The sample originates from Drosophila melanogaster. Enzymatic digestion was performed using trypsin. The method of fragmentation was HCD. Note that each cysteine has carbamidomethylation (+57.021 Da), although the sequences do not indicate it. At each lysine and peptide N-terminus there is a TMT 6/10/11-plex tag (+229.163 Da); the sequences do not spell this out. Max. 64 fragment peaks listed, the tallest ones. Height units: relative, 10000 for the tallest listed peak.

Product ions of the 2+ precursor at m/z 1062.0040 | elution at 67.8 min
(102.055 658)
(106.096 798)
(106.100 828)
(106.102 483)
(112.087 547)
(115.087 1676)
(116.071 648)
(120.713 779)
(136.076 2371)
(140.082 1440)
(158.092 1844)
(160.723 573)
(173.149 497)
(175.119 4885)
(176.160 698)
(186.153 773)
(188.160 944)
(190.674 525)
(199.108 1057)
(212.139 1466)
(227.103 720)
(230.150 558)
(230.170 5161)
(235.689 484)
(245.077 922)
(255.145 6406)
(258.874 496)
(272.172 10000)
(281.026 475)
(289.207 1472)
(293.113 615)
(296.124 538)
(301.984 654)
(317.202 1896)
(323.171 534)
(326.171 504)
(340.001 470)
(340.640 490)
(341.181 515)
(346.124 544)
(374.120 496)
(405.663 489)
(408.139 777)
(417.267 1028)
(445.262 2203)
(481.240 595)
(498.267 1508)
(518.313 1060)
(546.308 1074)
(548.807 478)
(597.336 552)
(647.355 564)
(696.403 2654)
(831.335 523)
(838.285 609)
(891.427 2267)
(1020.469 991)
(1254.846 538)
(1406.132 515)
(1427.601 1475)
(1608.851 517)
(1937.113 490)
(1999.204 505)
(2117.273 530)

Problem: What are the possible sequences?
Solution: SQTTEDEYEDVVPEPR
Confidence: near certain, 99%

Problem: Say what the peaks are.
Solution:
102.06  E immonium
112.09  R-17 immonium
136.08  Y immonium
158.09  y1-17
175.12  y1
199.11  int. PE-28
227.10  int. PE
230.17  whole tag
245.08  int. ED
255.15  y2-17
272.17  y2
289.21  a1
293.11  int. EY
317.20  b1
326.17  int. VPE
346.12  int. TED
374.12  int. EDE
408.14  int. DEY
417.27  a2
445.26  b2
481.24  y4-17
498.27  y4
518.31  a3
546.31  b3
597.34  y5
647.36  b4
696.40  y6
891.43  b6
1020.47  b7
1427.60  b10